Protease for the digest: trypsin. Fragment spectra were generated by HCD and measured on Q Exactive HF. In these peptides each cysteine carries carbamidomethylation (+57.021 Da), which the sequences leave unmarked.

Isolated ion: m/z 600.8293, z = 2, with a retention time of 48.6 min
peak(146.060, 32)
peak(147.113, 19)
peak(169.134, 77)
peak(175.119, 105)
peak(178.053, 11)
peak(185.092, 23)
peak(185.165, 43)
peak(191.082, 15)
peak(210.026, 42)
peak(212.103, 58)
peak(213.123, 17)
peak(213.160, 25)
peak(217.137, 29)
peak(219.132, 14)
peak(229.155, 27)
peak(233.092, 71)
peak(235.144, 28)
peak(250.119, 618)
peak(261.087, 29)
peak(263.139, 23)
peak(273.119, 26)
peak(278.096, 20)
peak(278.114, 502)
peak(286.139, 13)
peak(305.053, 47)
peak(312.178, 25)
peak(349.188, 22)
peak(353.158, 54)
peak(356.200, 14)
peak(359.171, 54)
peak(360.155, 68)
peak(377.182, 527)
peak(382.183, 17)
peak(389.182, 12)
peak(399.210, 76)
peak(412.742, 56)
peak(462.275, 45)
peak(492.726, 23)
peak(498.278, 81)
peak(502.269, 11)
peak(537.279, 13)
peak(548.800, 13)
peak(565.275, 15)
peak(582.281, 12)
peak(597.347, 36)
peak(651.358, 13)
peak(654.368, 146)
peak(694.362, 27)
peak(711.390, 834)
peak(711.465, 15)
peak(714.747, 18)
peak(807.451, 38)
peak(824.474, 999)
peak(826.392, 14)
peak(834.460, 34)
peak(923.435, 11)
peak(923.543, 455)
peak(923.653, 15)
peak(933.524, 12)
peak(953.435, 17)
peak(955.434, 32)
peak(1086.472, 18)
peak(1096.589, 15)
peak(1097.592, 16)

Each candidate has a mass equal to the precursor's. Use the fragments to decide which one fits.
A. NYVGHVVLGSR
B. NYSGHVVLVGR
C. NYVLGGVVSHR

Option C. Matched b and y ions stand at 8 for A, 4 for B and 14 for C.

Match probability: 99%
Labelled peaks: 175.119 y1 +R; 312.178 y2 +H; 399.210 y3 +S; 498.278 y4 +V; 597.347 y5 +V; 654.368 y6 +G; 711.390 y7 +G; 356.200 y7++; 824.474 y8 +L; 412.742 y8++; 923.543 y9 +V; 462.275 y9++; 278.114 b2 +NY; 377.182 b3 +V; 382.183 y3-NH3; 694.362 y7-NH3; 807.451 y8-NH3; 261.087 b2-NH3; 359.171 b3-H2O; 360.155 b3-NH3; 250.119 a2; 349.188 a3; 185.165 int VL-CO; 213.160 int VL; 235.144 int YV-CO; 263.139 int YV